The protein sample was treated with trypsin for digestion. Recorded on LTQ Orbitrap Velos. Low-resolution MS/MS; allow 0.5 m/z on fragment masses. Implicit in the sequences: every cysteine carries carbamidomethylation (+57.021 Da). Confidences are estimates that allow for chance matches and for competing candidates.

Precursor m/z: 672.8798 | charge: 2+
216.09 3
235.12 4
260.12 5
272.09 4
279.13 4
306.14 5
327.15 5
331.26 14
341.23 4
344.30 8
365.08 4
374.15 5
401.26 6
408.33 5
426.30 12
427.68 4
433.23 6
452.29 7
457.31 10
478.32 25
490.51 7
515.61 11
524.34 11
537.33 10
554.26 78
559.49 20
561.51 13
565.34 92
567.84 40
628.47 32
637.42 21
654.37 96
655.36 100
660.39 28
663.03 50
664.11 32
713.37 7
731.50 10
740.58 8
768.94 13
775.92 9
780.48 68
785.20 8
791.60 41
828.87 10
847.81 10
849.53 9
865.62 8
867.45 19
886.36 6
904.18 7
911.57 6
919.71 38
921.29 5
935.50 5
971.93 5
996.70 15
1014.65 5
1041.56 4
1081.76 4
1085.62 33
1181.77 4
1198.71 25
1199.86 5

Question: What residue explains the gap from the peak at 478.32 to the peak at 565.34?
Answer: They sit 87.02 apart, and that matches serine (S) (residue mass 87.03).

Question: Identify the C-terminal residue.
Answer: Lysine (K)

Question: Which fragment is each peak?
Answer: y2 +LK (260.12), y3 +A (331.26), y4 +F (478.32), y5 +S (565.34), y7 +IL (791.60), y8 +Q (919.71), y9(2+) +Q (524.34), y10(2+) +S (567.84), b4 (426.30), b5 +Q (554.26), b7 +IL (780.48), b8 +S (867.45), b9 +F (1014.65), b10 +A (1085.62), b11 +L (1198.71), y6-H2O (660.39), b4-H2O (408.33), b5-NH3 (537.33), b8-H2O (849.53), b9-H2O (996.70), b11-NH3 (1181.77), b11+i (1199.86)

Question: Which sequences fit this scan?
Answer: [Gln->pyro-Glu]-QVSQQILSFALK
Conf.: confident

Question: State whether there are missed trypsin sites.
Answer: No, none.